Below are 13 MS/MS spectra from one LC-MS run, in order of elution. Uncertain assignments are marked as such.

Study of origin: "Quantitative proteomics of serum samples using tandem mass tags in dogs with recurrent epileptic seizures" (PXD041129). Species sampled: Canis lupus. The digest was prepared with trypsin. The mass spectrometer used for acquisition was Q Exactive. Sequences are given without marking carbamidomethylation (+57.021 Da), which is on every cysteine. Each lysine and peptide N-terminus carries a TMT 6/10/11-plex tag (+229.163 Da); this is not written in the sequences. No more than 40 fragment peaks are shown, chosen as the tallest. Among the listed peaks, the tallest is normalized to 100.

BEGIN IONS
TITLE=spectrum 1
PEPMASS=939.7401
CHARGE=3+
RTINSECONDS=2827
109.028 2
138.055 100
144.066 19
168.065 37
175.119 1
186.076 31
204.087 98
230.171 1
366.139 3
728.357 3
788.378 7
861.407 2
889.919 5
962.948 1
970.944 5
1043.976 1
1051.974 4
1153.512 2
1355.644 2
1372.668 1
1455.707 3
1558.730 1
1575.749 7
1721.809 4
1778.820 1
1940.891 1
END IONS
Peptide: none found

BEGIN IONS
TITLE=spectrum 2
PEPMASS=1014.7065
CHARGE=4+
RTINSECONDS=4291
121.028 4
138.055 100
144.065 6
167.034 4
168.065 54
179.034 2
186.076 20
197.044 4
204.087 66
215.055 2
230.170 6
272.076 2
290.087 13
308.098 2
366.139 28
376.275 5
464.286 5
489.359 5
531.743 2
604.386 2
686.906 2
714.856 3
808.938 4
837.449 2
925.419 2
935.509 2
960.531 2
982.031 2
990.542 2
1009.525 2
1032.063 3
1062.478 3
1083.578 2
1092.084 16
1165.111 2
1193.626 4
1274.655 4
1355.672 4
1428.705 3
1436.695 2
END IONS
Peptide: YEN[+2075.7299]LSAINNQDIK (good)
PTMs: an N-glycan of composition HexNAc4Hex5Fuc1NeuGc1 on N3
Chemical formula: C160[13C]8H273N25[15N]2O86
Calculated monoisotopic mass: 4054.8028 Da
Error: -1.5 ppm
Cleavages seen: 4 of 12
Stretches of unproven order: Y1-I7, N8-Q10
Peaks accounted for: 138.055 is oxonium HexNAc fragment, 144.065 is oxonium HexNAc fragment, 168.065 is oxonium HexNAc-2H2O, 186.076 is oxonium HexNAc-H2O, 204.087 is oxonium HexNAc, 230.170 is intact tag, 290.087 is oxonium NeuGc-H2O, 308.098 is oxonium NeuGc, 366.139 is oxonium HexHexNAc, 376.275 is y1, 489.359 is y2, 604.386 is y3, 960.531 is y6, 990.542 is Y0^2, 1092.084 is Y1^2, 1165.111 is Y1+Fuc^2, 1193.626 is Y2^2, 1274.655 is Y3^2, 1355.672 is Y4^2, 1436.695 is Y5^2

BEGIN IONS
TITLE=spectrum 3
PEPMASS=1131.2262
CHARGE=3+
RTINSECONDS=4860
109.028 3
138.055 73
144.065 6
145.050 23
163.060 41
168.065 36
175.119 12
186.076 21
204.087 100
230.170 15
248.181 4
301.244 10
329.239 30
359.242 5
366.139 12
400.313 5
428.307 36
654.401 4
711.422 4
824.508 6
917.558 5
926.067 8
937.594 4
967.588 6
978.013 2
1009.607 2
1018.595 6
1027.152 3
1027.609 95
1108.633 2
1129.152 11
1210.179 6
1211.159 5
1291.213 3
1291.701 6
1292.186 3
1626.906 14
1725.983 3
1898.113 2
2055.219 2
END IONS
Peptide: VVPEGILVN[+1540.5285]QTLAIR (good)
PTMs: an N-glycan of composition HexNAc2Hex7 on N9
Chemical formula: C139[13C]4H244N23[15N]O68
Calculated monoisotopic mass: 3390.6477 Da
Error: +2.7 ppm
Cleavages seen: 8 of 14
Stretches of unproven order: P3-E4, V8-L12, A13-I14
Peaks accounted for: 138.055 is oxonium HexNAc fragment, 144.065 is oxonium HexNAc fragment, 168.065 is oxonium HexNAc-2H2O, 175.119 is y1, 186.076 is oxonium HexNAc-H2O, 204.087 is oxonium HexNAc, 230.170 is intact tag, 301.244 is a1, 329.239 is b1, 359.242 is y3, 366.139 is oxonium HexHexNAc, 400.313 is a2, 428.307 is b2, 654.401 is b4, 711.422 is b5, 824.508 is b6, 926.067 is Y0^2, 937.594 is b7, 1009.607 is y9-H2O, 1129.152 is Y2^2, 1210.179 is Y3^2

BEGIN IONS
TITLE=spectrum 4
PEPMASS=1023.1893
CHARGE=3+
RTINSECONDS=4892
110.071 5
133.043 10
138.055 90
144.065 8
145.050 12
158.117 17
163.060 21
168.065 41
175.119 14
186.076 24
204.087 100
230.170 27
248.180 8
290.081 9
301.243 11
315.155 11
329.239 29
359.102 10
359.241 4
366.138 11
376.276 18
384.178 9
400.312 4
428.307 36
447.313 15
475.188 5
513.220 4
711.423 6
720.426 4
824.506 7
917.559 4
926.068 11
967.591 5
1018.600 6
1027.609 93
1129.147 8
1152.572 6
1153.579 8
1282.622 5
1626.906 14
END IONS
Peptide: VVPEGILVN[+1216.4229]QTLAIR (good)
PTMs: an N-glycan of composition HexNAc2Hex5 on N9
Chemical formula: C127[13C]4H224N23[15N]O58
Calculated monoisotopic mass: 3066.5421 Da
Error: +1.3 ppm
Cleavages seen: 6 of 14
Stretches of unproven order: P3-G5, L7-L12, A13-I14
Peaks accounted for: 138.055 is oxonium HexNAc fragment, 144.065 is oxonium HexNAc fragment, 168.065 is oxonium HexNAc-2H2O, 175.119 is y1, 186.076 is oxonium HexNAc-H2O, 204.087 is oxonium HexNAc, 230.170 is intact tag, 301.243 is a1, 329.239 is b1, 359.241 is y3, 366.138 is oxonium HexHexNAc, 400.312 is a2, 428.307 is b2, 711.423 is b5, 824.506 is b6, 926.068 is Y0^2, 1129.147 is Y2^2

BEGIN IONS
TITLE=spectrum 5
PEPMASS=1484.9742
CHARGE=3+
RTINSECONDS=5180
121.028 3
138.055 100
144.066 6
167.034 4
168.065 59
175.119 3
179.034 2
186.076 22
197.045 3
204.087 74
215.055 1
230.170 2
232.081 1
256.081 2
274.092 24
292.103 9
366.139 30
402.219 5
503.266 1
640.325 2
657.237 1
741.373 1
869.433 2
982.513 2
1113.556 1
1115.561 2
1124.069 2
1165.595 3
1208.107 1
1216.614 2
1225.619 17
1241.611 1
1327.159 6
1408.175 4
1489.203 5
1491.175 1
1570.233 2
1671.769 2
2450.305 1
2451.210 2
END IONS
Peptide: GDTHTQIMQGLGFN[+2204.7724]LTER selected as M+1 (good)
PTMs: an N-glycan of composition HexNAc4Hex5NeuAc2 on N14
Chemical formula: C177[13C]4H292N33[15N]O92S
Calculated monoisotopic mass: 4450.9041 Da
Cleavages seen: 9 of 17
Stretches of unproven order: G1-D2, G10-E17
Peaks accounted for: 138.055 is oxonium HexNAc fragment, 144.066 is oxonium HexNAc fragment, 168.065 is oxonium HexNAc-2H2O, 175.119 is y1, 186.076 is oxonium HexNAc-H2O, 204.087 is oxonium HexNAc, 230.170 is intact tag, 274.092 is oxonium NeuAc-H2O, 292.103 is oxonium NeuAc, 366.139 is oxonium HexHexNAc, 402.219 is b2, 503.266 is b3, 640.325 is b4, 657.237 is oxonium HexHexNAcNeuAc, 741.373 is b5, 869.433 is b6, 982.513 is b7, 1113.556 is b8, 1124.069 is Y0^2, 1225.619 is Y1^2, 1241.611 is b9, 1327.159 is Y2^2, 1408.175 is Y3^2, 1489.203 is Y4^2, 1570.233 is Y5^2

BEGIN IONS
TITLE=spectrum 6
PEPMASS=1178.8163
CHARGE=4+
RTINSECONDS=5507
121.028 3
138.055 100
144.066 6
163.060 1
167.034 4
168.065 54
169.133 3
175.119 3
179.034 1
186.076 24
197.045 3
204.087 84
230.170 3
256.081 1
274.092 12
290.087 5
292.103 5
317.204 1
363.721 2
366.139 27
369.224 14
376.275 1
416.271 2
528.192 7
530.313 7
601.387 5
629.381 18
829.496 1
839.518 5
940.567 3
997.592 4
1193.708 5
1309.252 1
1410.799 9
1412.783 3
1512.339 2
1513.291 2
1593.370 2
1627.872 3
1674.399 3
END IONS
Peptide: SVNVPITGPVPTSPNVTVFIPPR plus an N-glycan near 2093 Da; its composition is open, taking the precursor as the M+2 isotope peak (good)
Peaks accounted for: 138.055 is oxonium HexNAc fragment, 144.066 is oxonium HexNAc fragment, 168.065 is oxonium HexNAc-2H2O, 175.119 is y1, 186.076 is oxonium HexNAc-H2O, 204.087 is oxonium HexNAc, 230.170 is intact tag, 317.204 is b1, 366.139 is oxonium HexHexNAc, 369.224 is y3, 416.271 is b2, 528.192 is oxonium Hex2HexNAc, 530.313 is b3, 601.387 is a4, 629.381 is b4, 829.496 is y7, 839.518 is b6, 940.567 is b7, 997.592 is b8, 1193.708 is b10, 1309.252 is Y0^2, 1410.799 is Y1^2, 1512.339 is Y2^2

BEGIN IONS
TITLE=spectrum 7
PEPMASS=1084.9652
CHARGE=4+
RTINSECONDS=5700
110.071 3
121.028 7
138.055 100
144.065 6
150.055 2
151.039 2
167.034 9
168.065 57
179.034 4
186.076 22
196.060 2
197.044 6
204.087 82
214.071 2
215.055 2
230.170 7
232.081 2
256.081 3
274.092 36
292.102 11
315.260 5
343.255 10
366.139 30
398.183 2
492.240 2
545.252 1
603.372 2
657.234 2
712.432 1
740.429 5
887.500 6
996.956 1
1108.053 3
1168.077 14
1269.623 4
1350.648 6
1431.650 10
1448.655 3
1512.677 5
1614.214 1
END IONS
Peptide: IPYHFPIEFPEEDN[+2204.7724]R (good)
PTMs: an N-glycan of composition HexNAc4Hex5NeuAc2 on N14
Chemical formula: C181[13C]4H279N28[15N]O89
Calculated monoisotopic mass: 4335.8302 Da
Error: +0.3 ppm
Cleavages seen: 4 of 14
Stretches of unproven order: P2-Y3, P6-R15
Peaks accounted for: 110.071 is H immonium, 138.055 is oxonium HexNAc fragment, 144.065 is oxonium HexNAc fragment, 168.065 is oxonium HexNAc-2H2O, 186.076 is oxonium HexNAc-H2O, 204.087 is oxonium HexNAc, 230.170 is intact tag, 274.092 is oxonium NeuAc-H2O, 292.102 is oxonium NeuAc, 315.260 is a1, 343.255 is b1, 366.139 is oxonium HexHexNAc, 398.183 is internal PYH, 545.252 is internal PYHF, 603.372 is b3, 657.234 is oxonium HexHexNAcNeuAc, 712.432 is a4, 740.429 is b4, 887.500 is b5, 1168.077 is Y1^2, 1269.623 is Y2^2, 1350.648 is Y3^2, 1431.650 is Y4^2, 1512.677 is y12-NH3

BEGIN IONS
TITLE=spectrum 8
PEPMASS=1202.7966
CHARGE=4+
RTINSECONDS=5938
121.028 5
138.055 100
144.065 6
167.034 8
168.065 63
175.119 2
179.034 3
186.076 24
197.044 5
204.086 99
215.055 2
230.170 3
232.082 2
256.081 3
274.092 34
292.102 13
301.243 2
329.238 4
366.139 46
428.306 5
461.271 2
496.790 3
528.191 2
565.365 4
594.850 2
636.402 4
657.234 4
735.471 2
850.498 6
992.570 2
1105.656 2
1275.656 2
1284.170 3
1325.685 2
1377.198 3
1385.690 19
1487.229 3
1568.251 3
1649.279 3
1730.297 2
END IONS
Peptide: VVHAVDAALTAFNAQSNGSYFR carrying about 2239 Da of N-glycan of unsettled composition, taking the precursor as the M+2 isotope peak (good)
Peaks accounted for: 138.055 is oxonium HexNAc fragment, 144.065 is oxonium HexNAc fragment, 168.065 is oxonium HexNAc-2H2O, 175.119 is y1, 186.076 is oxonium HexNAc-H2O, 204.086 is oxonium HexNAc, 230.170 is intact tag, 301.243 is a1, 329.238 is b1, 366.139 is oxonium HexHexNAc, 428.306 is b2, 461.271 is b7^2, 496.790 is b8^2, 528.191 is oxonium Hex2HexNAc, 565.365 is b3, 594.850 is b10-H2O^2, 636.402 is b4, 735.471 is b5, 850.498 is b6, 992.570 is b8, 1105.656 is b9, 1284.170 is Y0^2, 1487.229 is Y2^2

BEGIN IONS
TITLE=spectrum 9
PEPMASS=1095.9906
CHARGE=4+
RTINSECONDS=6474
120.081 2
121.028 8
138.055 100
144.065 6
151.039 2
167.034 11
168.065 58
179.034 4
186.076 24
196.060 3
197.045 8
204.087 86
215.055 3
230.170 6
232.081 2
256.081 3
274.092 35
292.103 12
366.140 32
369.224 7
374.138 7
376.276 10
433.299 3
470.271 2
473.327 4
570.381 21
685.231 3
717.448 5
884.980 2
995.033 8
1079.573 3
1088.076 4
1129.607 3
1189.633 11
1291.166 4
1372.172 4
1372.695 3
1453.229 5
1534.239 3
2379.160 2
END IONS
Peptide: no peptide assigned

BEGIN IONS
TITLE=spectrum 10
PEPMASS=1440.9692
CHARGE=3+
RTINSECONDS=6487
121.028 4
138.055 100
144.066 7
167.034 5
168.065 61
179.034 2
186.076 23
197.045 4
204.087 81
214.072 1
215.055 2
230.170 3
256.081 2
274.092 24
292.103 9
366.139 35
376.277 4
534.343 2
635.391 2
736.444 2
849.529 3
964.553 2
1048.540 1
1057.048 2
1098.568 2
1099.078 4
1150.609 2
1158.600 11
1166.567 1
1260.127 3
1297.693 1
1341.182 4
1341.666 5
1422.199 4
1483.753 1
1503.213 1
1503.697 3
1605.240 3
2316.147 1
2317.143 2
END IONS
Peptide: GNQTWFWDLTTGTK carrying about 2206 Da of N-glycan of unsettled composition, taking the precursor as the M+2 isotope peak (good)
Peaks accounted for: 138.055 is oxonium HexNAc fragment, 144.066 is oxonium HexNAc fragment, 168.065 is oxonium HexNAc-2H2O, 186.076 is oxonium HexNAc-H2O, 204.087 is oxonium HexNAc, 230.170 is intact tag, 274.092 is oxonium NeuAc-H2O, 292.103 is oxonium NeuAc, 366.139 is oxonium HexHexNAc, 376.277 is y1, 534.343 is y3, 635.391 is y4, 736.444 is y5, 849.529 is y6, 964.553 is y7, 1057.048 is Y0^2, 1150.609 is y8, 1158.600 is Y1^2, 1260.127 is Y2^2, 1297.693 is y9, 1341.182 is Y3^2, 1422.199 is Y4^2, 1483.753 is y10, 1503.213 is Y5^2, 2316.147 is Y1, 2317.143 is Y1 isotope

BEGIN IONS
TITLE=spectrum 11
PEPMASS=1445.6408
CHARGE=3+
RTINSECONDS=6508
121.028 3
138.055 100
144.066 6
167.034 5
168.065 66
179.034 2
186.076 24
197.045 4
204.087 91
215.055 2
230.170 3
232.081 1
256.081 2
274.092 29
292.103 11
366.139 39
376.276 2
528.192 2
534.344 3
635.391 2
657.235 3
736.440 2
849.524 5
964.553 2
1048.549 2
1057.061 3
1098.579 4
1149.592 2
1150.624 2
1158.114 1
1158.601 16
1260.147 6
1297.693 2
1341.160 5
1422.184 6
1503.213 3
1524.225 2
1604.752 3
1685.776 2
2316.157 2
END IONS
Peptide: GNQTWFWDLTTGTK, glycosylated (about 2222 Da of glycan, composition uncertain) (good)
Peaks accounted for: 138.055 is oxonium HexNAc fragment, 144.066 is oxonium HexNAc fragment, 168.065 is oxonium HexNAc-2H2O, 186.076 is oxonium HexNAc-H2O, 204.087 is oxonium HexNAc, 230.170 is intact tag, 274.092 is oxonium NeuAc-H2O, 292.103 is oxonium NeuAc, 366.139 is oxonium HexHexNAc, 376.276 is y1, 528.192 is oxonium Hex2HexNAc, 534.344 is y3, 635.391 is y4, 657.235 is oxonium HexHexNAcNeuAc, 736.440 is y5, 849.524 is y6, 964.553 is y7, 1057.061 is Y0^2, 1150.624 is y8, 1158.601 is Y1^2, 1260.147 is Y2^2, 1297.693 is y9, 1341.160 is Y3^2, 1422.184 is Y4^2, 1503.213 is Y5^2

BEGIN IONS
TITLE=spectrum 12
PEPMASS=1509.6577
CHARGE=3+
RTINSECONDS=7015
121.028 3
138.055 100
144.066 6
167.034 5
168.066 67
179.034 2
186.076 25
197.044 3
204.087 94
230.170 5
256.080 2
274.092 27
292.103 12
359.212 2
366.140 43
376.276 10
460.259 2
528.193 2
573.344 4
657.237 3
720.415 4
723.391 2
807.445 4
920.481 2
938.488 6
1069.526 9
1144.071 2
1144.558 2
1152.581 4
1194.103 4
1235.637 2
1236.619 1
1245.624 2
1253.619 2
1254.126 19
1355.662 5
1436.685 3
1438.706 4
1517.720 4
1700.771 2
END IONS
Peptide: ETLFSMMPGLNMTMDK carrying about 2223 Da of N-glycan of unsettled composition (good)
Peaks accounted for: 138.055 is oxonium HexNAc fragment, 144.066 is oxonium HexNAc fragment, 168.066 is oxonium HexNAc-2H2O, 186.076 is oxonium HexNAc-H2O, 204.087 is oxonium HexNAc, 230.170 is intact tag, 359.212 is b1, 366.140 is oxonium HexHexNAc, 376.276 is y1, 460.259 is b2, 528.193 is oxonium Hex2HexNAc, 573.344 is b3, 720.415 is b4, 723.391 is y4, 807.445 is b5, 920.481 is b6-H2O, 938.488 is b6, 1069.526 is b7, 1152.581 is Y0^2, 1235.637 is y9, 1254.126 is Y1^2, 1355.662 is Y2^2, 1436.685 is Y3^2, 1517.720 is Y4^2

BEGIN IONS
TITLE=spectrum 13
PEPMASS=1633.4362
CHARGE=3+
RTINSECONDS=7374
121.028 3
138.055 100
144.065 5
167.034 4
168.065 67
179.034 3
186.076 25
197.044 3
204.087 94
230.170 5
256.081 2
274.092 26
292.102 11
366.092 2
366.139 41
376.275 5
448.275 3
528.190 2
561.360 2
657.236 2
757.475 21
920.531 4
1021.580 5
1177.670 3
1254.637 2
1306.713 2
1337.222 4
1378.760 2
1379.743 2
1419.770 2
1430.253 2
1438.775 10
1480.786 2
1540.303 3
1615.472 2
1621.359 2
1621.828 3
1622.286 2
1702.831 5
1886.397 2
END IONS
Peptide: AFITNFSMIIEGVTYPGNIK plus an N-glycan near 2223 Da; its composition is open, taking the precursor as the M+2 isotope peak (good)
Peaks accounted for: 138.055 is oxonium HexNAc fragment, 144.065 is oxonium HexNAc fragment, 168.065 is oxonium HexNAc-2H2O, 186.076 is oxonium HexNAc-H2O, 204.087 is oxonium HexNAc, 230.170 is intact tag, 366.139 is oxonium HexHexNAc, 376.275 is y1, 448.275 is b2, 528.190 is oxonium Hex2HexNAc, 561.360 is b3, 757.475 is y5, 920.531 is y6, 1021.580 is y7, 1177.670 is y9, 1306.713 is y10, 1337.222 is Y0^2, 1438.775 is Y1^2, 1540.303 is Y2^2, 1621.359 is Y3^2